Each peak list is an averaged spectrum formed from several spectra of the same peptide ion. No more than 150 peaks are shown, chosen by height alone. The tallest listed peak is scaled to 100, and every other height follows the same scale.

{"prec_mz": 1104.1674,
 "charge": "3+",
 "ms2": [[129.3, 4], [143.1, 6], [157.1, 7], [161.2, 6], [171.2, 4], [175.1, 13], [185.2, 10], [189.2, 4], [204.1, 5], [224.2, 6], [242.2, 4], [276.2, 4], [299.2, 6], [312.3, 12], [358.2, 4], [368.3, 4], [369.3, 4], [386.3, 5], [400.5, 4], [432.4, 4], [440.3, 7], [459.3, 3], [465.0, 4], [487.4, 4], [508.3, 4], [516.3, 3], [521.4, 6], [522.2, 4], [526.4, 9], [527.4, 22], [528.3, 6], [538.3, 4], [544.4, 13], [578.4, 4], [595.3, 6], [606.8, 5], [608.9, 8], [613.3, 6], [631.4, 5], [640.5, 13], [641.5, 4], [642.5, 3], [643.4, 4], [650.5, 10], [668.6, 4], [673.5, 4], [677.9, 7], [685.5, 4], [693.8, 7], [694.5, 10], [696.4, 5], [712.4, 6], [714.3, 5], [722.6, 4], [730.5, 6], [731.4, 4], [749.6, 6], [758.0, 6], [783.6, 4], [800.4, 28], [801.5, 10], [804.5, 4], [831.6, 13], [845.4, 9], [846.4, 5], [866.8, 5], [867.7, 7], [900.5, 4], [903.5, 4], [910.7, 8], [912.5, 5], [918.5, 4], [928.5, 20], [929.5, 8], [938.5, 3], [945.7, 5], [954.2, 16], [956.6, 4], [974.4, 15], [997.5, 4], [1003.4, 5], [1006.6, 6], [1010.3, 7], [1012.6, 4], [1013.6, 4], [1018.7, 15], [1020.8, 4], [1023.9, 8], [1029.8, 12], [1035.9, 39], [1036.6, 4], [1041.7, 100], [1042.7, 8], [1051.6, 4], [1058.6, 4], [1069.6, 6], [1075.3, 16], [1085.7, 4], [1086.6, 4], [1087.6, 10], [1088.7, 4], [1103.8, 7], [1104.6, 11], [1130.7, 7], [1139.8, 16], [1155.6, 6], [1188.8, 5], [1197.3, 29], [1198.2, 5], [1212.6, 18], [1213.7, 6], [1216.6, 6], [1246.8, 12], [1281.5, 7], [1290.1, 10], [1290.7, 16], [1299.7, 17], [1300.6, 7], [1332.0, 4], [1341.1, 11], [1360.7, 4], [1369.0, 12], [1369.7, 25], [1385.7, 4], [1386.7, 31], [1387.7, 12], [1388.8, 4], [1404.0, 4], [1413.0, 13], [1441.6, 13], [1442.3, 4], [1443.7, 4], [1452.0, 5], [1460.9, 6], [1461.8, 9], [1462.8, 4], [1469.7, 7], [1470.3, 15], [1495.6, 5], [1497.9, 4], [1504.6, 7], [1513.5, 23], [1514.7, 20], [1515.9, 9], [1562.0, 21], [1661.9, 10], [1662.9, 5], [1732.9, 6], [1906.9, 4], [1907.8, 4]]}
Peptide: STPSGGSGTSVDEIESSAFQSSGNLQC[Carbamidomethyl]LSQHR (firm, 99%)
Mods: carbamidomethylation on C27
Elemental formula: C133H212N42O55S
Calculated mass: 3309.4804 Da
Intensity explained: 53%
Bonds covered: 26 of 31
Residues whose order the peaks leave open: S1-T2, E13-I14, E15-S16, F19-Q20, N24-L25
Fragment annotation:
161.2: a2
175.1: y1
189.2: b2
312.3: y2
440.3: y3
527.4: y4
528.3: y4 13C
613.3: b8-H2O
631.4: b8
640.5: y5
641.5: y5 13C
650.5: y11^2
714.3: b9-H2O
800.4: y6
801.5: y6 13C
831.6: y14^2 or y22^3
900.5: b11-H2O
910.7: y16^2
918.5: b11
928.5: y7
929.5: y7 13C
954.2: y17^2 or b20-H2O^2
1006.6: b21^2
1018.7: y18^2
1035.9: y30-H2O^3 or y30-NH3^3
1041.7: y30^3 or y8
1075.3: y19^2 or y31^3
1139.8: y20^2
1155.6: y9
1197.3: y21^2
1212.6: y10
1213.7: y10 13C
1246.8: y22^2
1290.1: y23^2
1299.7: y11
1300.6: y11 13C
1341.1: y24^2
1369.0: y25^2
1386.7: y12
1387.7: y12 13C
1413.0: y26^2
1441.6: y27^2
1469.7: y28^2
1513.5: y29^2
1562.0: y30^2
1661.9: y14
1662.9: y14 13C
1732.9: y15

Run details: The sample was taken from Zea mays. The peptide ions were fragmented by HCD. MS2 resolution: low (0.5 m/z tolerance).